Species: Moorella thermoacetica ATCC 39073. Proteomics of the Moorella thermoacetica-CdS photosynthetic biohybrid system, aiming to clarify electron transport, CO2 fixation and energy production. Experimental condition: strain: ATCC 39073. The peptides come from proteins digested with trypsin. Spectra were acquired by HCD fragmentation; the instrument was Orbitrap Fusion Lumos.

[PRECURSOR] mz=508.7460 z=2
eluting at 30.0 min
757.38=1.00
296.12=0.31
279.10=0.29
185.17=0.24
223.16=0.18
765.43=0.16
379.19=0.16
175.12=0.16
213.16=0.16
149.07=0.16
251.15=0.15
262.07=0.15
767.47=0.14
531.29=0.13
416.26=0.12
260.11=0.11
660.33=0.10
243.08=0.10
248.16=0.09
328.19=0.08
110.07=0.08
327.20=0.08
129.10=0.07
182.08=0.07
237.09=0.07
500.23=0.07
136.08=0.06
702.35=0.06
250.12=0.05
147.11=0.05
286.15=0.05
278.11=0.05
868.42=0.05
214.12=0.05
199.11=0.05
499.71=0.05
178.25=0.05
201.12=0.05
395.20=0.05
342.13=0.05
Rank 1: MQPEDLAGR
Match probability: 0.99
Not ruled out: none
Mods: none; Chemical formula: C41H69N13O15S; Monoisotopic mass: 1015.4757 Da; Precursor mass error: +1.7 ppm
Explained peaks: 175.12: y1, 416.26: y4, 531.29: y5, 660.33: y6, 757.38: y7, 379.19: y7^2+, 260.11: b2, 286.15: y3-NH3, 868.42: y8-NH3, 243.08: b2-NH3, 500.23: precursor-NH3^2+, 342.13: PED internal